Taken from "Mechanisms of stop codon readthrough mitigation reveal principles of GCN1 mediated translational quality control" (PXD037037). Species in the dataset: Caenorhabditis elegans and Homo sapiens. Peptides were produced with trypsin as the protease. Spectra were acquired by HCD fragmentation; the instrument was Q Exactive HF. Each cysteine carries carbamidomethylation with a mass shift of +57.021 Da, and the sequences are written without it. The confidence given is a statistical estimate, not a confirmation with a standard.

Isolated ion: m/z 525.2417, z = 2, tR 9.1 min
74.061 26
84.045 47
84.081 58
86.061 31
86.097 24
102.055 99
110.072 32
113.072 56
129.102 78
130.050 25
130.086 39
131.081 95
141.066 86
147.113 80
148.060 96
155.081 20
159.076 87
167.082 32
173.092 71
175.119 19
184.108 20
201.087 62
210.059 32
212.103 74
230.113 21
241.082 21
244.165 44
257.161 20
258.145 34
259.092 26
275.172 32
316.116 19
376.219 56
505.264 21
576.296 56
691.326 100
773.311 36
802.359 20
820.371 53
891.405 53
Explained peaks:
147.113	y1 +K
275.172	y2 +Q
376.219	y3 +T
505.264	y4 +E
576.296	y5 +A
691.326	y6 +D
820.371	y7 +E
891.405	y8 +A
159.076	b2 +GT
230.113	b3 +A
129.102	y1-H2O
130.086	y1-NH3
257.161	y2-H2O
258.145	y2-NH3
802.359	y7-H2O
141.066	b2-H2O
212.103	b3-H2O
131.081	a2
155.081	TA-H2O internal
173.092	TA internal
201.087	AE internal
316.116	AED internal
74.061	imm. T
84.045	imm. E-H2O
84.081	imm. K-NH3
102.055	imm. E
Call: GTAEDAETQK - very high, 99%
PTMs: none
Calculated monoisotopic mass: 1048.4673 Da
Precursor mass error: +1.5 ppm
Intensity explained: 74%
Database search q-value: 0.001
Order taken from the database: G1-T2